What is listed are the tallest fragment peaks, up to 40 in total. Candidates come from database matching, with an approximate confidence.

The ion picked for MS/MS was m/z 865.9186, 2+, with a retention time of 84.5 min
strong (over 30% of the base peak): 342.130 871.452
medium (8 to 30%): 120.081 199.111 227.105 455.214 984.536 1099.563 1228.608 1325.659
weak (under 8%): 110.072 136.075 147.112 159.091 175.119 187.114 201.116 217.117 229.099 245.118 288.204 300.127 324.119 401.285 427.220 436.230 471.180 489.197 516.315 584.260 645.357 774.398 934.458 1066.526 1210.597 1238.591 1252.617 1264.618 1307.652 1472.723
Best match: (-17.03)-QFFPEDLPEEDILR
Reliability: secure
Mods: cyclisation to pyroglutamate on the N-terminus
Chemical formula: C80H115N17O26
Theoretical neutral mass: 1729.8199 Da
Precursor error: +1.6 ppm
Bonds covered: 12 of 13
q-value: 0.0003
Observed mass: 1729.823 Da
Fragment matches:
imm(F)	120.08
y1	175.12
y2	288.20
internal PED-H2O	324.12
internal PED	342.13
y3	401.29
y7-H2O++	427.22
y7++	436.23
internal PEDL	455.21
internal FPED	489.20
y4	516.32
internal PEEDI	584.26
y5	645.36
y6	774.40
y7	871.45
y8	984.54
y9	1099.56
y10-H2O	1210.60
y10	1228.61
y11-H2O	1307.65
y11	1325.66
y12	1472.72

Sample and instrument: Peptides were produced with trypsin as the protease.